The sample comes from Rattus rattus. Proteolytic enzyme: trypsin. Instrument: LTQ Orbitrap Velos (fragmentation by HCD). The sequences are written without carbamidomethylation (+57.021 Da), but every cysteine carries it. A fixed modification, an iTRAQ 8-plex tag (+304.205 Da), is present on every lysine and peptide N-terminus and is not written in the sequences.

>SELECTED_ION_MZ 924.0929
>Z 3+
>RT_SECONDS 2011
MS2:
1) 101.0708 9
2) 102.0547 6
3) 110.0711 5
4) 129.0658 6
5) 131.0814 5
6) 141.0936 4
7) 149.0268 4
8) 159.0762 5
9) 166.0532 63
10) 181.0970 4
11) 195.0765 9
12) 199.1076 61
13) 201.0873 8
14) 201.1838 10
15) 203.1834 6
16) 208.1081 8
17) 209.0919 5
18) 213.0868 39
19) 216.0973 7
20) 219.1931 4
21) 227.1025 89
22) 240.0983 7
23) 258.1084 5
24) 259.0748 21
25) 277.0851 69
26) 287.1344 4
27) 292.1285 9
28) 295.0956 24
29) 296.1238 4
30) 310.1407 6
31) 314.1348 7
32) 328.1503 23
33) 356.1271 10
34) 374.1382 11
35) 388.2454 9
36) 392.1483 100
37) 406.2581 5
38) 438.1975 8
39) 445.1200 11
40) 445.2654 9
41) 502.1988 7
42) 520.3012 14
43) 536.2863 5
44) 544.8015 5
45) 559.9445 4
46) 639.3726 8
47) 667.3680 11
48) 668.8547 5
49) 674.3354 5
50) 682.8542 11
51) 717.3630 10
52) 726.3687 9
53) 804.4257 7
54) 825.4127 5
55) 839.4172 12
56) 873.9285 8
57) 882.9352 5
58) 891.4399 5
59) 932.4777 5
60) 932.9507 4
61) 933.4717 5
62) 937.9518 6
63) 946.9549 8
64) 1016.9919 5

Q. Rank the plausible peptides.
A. TNFHQRFESPESQASAEQPEM[+15.9949]
Estimated confidence: 99%
Next best: none

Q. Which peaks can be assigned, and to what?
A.
immonium Q 101.0708
immonium E 102.0547
immonium H 110.0711
int(AS-CO) 131.0814
int(AS) 159.0762
y1 166.0532
int(PE-CO) 199.1076
int(AE) 201.0873
int(PE-H2O) 209.0919
int(SQ) 216.0973
int(PE) 227.1025
int(EQ-H2O) 240.0983
int(EQ) 258.1084
y2-H2O 277.0851
int(SQA) 287.1344
y2 295.0956
int(ESP-H2O) 296.1238
int(ESP) 314.1348
y3-CH4SO 328.1503
y3-H2O 374.1382
y3 392.1483
b1 406.2581
y4-H2O 502.1988
b2 520.3012
b6-NH3 2+ 536.2863
b6 2+ 544.8015
a3 639.3726
b3 667.3680
b8-NH3 2+ 674.3354
b8 2+ 682.8542
b9-H2O 2+ 717.3630
b9 2+ 726.3687
b4 804.4257
b11 2+ 839.4172
b12-H2O 2+ 873.9285
b12 2+ 882.9352
b5 932.4777
b5 isotope 933.4717
b13-H2O 2+ 937.9518
b13 2+ 946.9549
b15-H2O 2+ 1016.9919

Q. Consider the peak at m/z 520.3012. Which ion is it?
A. m/z 520.3012 is labelled b2, which refers to the first 2 residues (TN), charge 1+.

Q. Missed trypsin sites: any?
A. Yes: after R6 (1 in all).